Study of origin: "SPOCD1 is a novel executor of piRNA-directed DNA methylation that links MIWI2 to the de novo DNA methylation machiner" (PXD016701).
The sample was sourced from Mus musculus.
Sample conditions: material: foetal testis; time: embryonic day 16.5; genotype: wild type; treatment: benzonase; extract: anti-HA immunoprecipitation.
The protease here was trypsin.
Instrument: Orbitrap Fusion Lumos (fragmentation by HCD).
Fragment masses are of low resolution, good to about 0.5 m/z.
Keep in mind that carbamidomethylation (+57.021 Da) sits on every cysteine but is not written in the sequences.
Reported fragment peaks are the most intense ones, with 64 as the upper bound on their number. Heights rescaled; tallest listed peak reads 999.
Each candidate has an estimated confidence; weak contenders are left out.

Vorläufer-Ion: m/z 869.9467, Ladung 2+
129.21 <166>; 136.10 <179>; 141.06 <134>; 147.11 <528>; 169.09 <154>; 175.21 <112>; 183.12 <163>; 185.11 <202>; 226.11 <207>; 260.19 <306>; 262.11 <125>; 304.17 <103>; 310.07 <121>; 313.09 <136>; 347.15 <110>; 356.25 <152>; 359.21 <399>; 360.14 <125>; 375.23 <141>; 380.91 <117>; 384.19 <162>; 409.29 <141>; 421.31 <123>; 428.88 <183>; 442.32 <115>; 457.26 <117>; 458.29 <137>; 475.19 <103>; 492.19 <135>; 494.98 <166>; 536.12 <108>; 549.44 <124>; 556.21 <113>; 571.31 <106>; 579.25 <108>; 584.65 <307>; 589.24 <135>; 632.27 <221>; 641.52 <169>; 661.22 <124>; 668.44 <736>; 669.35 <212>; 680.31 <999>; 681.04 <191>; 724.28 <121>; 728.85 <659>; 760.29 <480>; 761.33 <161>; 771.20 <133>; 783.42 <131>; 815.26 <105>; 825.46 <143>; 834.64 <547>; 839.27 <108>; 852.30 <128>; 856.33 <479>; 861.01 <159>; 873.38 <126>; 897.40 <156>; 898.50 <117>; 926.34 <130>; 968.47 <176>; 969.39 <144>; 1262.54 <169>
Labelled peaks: a2 (141.06) | y1 (147.11) | b2 (169.09) | y2 (260.19) | a4 (356.25) | y3 (359.21) | y3 isotope (360.14) | b4 (384.19) | y4 (458.29) | y10²⁺ (549.44) | y5 (571.31) | y6 (668.44) | y6 isotope (669.35) | b7 (771.20) | y7 (783.42) | y15²⁺ (834.64) | precursor-H2O²⁺ (861.01) | y8 (897.40) | y9 (968.47)
ID: APQSEEEANDPLVVLK
How sure: 99%
Calculated mass: 1737.8785 Da
Error: +0.2 ppm
Intensity explained: 35%
Bonds covered: 13 of 15
From protein: Ubiquitin carboxyl-terminal hydrolase 40 (Usp40, Q8BWR4)
Residues: 334-349
Organism: Mus musculus
Residues the ladder does not order: Q3-S4